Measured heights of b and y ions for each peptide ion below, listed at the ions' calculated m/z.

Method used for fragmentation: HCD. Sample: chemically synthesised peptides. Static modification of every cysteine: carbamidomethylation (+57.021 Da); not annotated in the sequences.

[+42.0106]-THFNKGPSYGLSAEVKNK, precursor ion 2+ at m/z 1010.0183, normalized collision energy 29
| 147.113 | 30 | "y1"
| 261.156 | 450 | "y2"
| 281.124 | 999 | "b2"
| 389.251 | 460 | "y3"
| 428.193 | 599 | "b3"
| 488.319 | 290 | "y4"
| 542.236 | 490 | "b4"
| 617.362 | 150 | "y5"
| 622.807 | 60 | "b11++"
| 666.323 | 40 | "b12++"
| 670.331 | 539 | "b5"
| 688.399 | 140 | "y6"
| 701.841 | 50 | "b13++"
| 727.352 | 330 | "b6"
| 766.362 | 260 | "b14++"
| 775.431 | 210 | "y7"
| 796.426 | 60 | "y15++"
| 815.897 | 170 | "b15++"
| 869.960 | 140 | "y16++"
| 879.944 | 140 | "b16++"
| 888.515 | 50 | "y8"
| 911.437 | 70 | "b8"
| 936.966 | 380 | "b17++"
| 938.489 | 390 | "y17++"
| 945.536 | 300 | "y9"
| 1074.500 | 180 | "b9"
| 1108.600 | 80 | "y10"
| 1131.522 | 60 | "b10"
| 1195.632 | 50 | "y11"
| 1244.606 | 150 | "b11"
| 1292.684 | 330 | "y12"
| 1349.706 | 709 | "y13"
| 1402.675 | 60 | "b13"
| 1477.801 | 140 | "y14"
| 1531.718 | 170 | "b14"
| 1591.844 | 140 | "y15"
| 1630.786 | 110 | "b15"
| 1738.912 | 50 | "y16"

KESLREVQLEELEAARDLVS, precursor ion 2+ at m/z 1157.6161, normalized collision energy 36
| 205.118 | 60 | "y2"
| 258.145 | 100 | "b2"
| 345.177 | 50 | "b3"
| 458.261 | 40 | "b4"
| 589.330 | 100 | "y5"
| 606.833 | 150 | "b10++"
| 614.362 | 200 | "b5"
| 660.367 | 110 | "y6"
| 671.354 | 260 | "b11++"
| 727.896 | 160 | "b12++"
| 731.405 | 450 | "y7"
| 743.405 | 130 | "b6"
| 792.417 | 200 | "b13++"
| 827.936 | 80 | "b14++"
| 842.473 | 140 | "b7"
| 860.447 | 90 | "y8"
| 863.455 | 40 | "b15++"
| 928.989 | 60 | "y16++"
| 941.505 | 240 | "b16++"
| 970.532 | 100 | "b8"
| 973.531 | 230 | "y9"
| 985.531 | 70 | "y17++"
| 999.019 | 999 | "b17++"
| 1029.047 | 400 | "y18++"
| 1055.561 | 230 | "b18++"
| 1083.616 | 90 | "b9"
| 1093.569 | 40 | "y19++"
| 1102.574 | 170 | "y10"
| 1105.095 | 280 | "b19++"

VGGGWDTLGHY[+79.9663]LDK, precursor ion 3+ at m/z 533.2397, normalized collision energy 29
| 136.074 | 50 | "Imm-Y"
| 147.113 | 80 | "y1"
| 157.097 | 120 | "b2"
| 214.119 | 20 | "b3"
| 262.140 | 60 | "y2"
| 375.224 | 10 | "y3"
| 513.736 | 20 | "y8++"
| 571.250 | 60 | "y9++"
| 618.253 | 60 | "y4"
| 664.290 | 70 | "y10++"
| 692.800 | 90 | "y11++"
| 721.311 | 290 | "y12++"
| 749.822 | 999 | "y13++"
| 755.312 | 50 | "y5"
| 812.334 | 180 | "y6"
| 925.418 | 70 | "y7"
| 1026.466 | 90 | "y8"
| 1141.493 | 80 | "y9"

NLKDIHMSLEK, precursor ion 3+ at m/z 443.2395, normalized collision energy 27
| 147.113 | 311 | "y1"
| 228.134 | 131 | "b2"
| 276.155 | 65 | "y2"
| 356.229 | 16 | "b3"
| 361.203 | 246 | "b6++"
| 372.689 | 344 | "y6++"
| 389.239 | 33 | "y3"
| 426.723 | 49 | "b7++"
| 429.231 | 622 | "y7++"
| 470.239 | 147 | "b8++"
| 471.256 | 442 | "b4"
| 476.271 | 229 | "y4"
| 486.745 | 180 | "y8++"
| 526.781 | 49 | "b9++"
| 550.792 | 999 | "y9++"
| 584.340 | 82 | "b5"
| 591.303 | 131 | "b10++"
| 607.312 | 786 | "y5"
| 721.399 | 82 | "b6"
| 744.371 | 131 | "y6"
| 857.455 | 65 | "y7"
| 972.482 | 98 | "y8"

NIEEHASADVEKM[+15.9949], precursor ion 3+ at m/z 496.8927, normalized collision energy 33
| 166.053 | 999 | "y1"
| 228.134 | 230 | "b2"
| 261.633 | 120 | "y4++"
| 294.148 | 659 | "y2"
| 319.147 | 30 | "y5++"
| 354.665 | 20 | "y6++"
| 423.191 | 539 | "y3"
| 484.209 | 30 | "b9++"
| 486.219 | 20 | "b4"
| 502.229 | 480 | "y9++"
| 522.259 | 330 | "y4"
| 566.751 | 190 | "y10++"
| 631.272 | 519 | "y11++"
| 637.286 | 310 | "y5"
| 687.814 | 120 | "y12++"
| 708.323 | 170 | "y6"
| 795.355 | 260 | "y7"
| 866.392 | 220 | "y8"
| 967.412 | 30 | "b9"
| 1003.451 | 40 | "y9"

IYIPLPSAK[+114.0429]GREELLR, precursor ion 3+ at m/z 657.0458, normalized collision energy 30
| 175.119 | 10 | "y1"
| 277.155 | 270 | "b2"
| 390.239 | 20 | "b3"
| 685.381 | 250 | "y11++"
| 741.923 | 40 | "y12++"
| 790.449 | 999 | "y13++"
| 846.991 | 120 | "y14++"
| 928.523 | 30 | "y15++"

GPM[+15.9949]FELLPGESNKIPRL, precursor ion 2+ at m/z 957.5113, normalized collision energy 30
| 155.081 | 10 | "b2"
| 302.117 | 60 | "b3"
| 385.256 | 140 | "y3"
| 449.185 | 40 | "b4"
| 498.340 | 40 | "y4"
| 555.817 | 20 | "y10++"
| 578.228 | 80 | "b5"
| 626.435 | 10 | "y5"
| 691.312 | 140 | "b6"
| 804.396 | 130 | "b7"
| 806.956 | 20 | "y14++"
| 827.510 | 40 | "y7"
| 901.449 | 10 | "b8"
| 929.001 | 10 | "y16++"
| 1013.574 | 40 | "y9"
| 1110.627 | 999 | "y10"
| 1223.711 | 180 | "y11"
| 1336.795 | 120 | "y12"
| 1465.837 | 60 | "y13"
| 1529.767 | 20 | "b14"
| 1612.906 | 40 | "y14"

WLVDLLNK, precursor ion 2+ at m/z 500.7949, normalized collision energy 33
| 147.113 | 90 | "y1"
| 261.156 | 480 | "y2"
| 300.171 | 260 | "b2"
| 374.240 | 220 | "y3"
| 399.239 | 20 | "b3"
| 487.324 | 240 | "y4"
| 602.351 | 350 | "y5"
| 701.419 | 999 | "y6"
| 814.503 | 500 | "y7"

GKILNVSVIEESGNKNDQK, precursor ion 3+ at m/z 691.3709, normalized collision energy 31
| 147.113 | 190 | "y1"
| 186.124 | 160 | "b2"
| 275.171 | 519 | "y2"
| 299.208 | 50 | "b3"
| 390.198 | 80 | "y3"
| 412.292 | 60 | "b4"
| 445.720 | 60 | "y8++"
| 504.241 | 120 | "y4"
| 510.241 | 40 | "y9++"
| 526.335 | 250 | "b5"
| 574.763 | 140 | "y10++"
| 625.403 | 170 | "b6"
| 631.305 | 360 | "y11++"
| 632.336 | 120 | "y5"
| 680.839 | 150 | "y12++"
| 712.435 | 80 | "b7"
| 724.355 | 969 | "y13++"
| 746.379 | 60 | "y6"
| 773.889 | 999 | "y14++"
| 803.401 | 240 | "y7"
| 811.504 | 180 | "b8"
| 890.433 | 460 | "y8"
| 899.471 | 110 | "b17++"
| 924.588 | 60 | "b9"
| 1019.475 | 340 | "y9"
| 1148.518 | 519 | "y10"
| 1261.602 | 300 | "y11"
| 1360.670 | 50 | "y12"
| 1447.702 | 140 | "y13"